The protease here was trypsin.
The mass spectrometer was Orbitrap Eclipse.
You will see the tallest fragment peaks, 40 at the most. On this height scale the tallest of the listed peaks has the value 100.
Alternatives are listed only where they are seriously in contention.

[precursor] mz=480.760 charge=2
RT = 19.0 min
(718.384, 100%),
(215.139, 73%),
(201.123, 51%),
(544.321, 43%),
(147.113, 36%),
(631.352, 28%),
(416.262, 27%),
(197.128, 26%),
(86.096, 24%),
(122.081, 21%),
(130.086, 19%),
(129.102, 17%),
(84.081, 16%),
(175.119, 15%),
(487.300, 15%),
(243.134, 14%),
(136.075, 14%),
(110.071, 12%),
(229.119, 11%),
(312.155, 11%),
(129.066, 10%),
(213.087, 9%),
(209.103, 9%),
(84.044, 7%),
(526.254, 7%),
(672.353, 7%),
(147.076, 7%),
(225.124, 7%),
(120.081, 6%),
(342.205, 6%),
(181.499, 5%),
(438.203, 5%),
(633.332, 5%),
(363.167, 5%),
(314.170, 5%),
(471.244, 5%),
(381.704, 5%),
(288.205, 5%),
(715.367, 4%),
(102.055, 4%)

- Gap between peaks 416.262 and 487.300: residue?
  The observed gap, 71.038, agrees with the residue mass of alanine (A), 71.037.

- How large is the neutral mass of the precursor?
  959.505 Da, obtained as 2 × (m/z − 1.00728).

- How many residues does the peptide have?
  Its length is 10 residues.

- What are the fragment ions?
  y_1 (175.119), y_2 (288.205), y_4 (416.262), y_5 (487.300), y_6 (544.321), y_7 (631.352), y_8 (718.384), b_2 (243.134), b_2-H2O (225.124), b_3-H2O (312.155), a_1 (102.055), a_2 (215.139), int GA (129.066), int IS (201.123), imm E-H2O (84.044), imm L/I (86.096)

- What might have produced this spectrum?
  EISSGAGAIR (99%)

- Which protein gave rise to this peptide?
  DNA-directed RNA polymerase subunit beta' (rpoC1, A0A0F6NFZ7, Pisum sativum), residues 195 to 204.

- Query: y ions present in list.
  y1, y2, y4, y5, y6, y7 and y8.